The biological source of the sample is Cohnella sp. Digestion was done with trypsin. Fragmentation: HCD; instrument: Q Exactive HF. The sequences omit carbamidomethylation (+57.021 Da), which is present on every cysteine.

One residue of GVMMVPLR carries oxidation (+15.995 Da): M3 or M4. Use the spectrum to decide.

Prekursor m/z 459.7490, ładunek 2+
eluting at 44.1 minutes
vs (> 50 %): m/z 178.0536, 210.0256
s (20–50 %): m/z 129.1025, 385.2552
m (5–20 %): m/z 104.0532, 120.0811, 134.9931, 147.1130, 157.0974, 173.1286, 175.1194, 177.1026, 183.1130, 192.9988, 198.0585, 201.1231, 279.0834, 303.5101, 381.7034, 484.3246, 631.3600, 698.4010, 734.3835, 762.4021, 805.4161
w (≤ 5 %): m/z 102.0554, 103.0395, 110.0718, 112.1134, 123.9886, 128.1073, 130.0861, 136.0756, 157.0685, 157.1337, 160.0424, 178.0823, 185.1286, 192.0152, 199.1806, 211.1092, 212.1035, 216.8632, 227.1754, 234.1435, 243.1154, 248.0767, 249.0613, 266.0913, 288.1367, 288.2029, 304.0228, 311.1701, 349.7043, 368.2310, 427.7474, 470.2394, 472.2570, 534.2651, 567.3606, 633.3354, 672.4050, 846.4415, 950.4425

The assignment to M4 agrees with b3 at 288.1367 and y5 at 631.3600, while the assignment to M3 does not. The site of modification is M4; the peptide is GVMM[Oxidation]VPLR.

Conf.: very strong, 99%
Explained peaks:
175.1194: y1
288.2029: y2
385.2552: y3
484.3246: y4
631.3600: y5
762.4021: y6
381.7034: y6^2
157.0974: b2
288.1367: b3
368.2310: y3-NH3
567.3606: y5-CH4SO
698.4010: y6-CH4SO
349.7043: y6-CH4SO^2
129.1025: a2
427.7474: p-CH4SO^2
104.0532: immonium M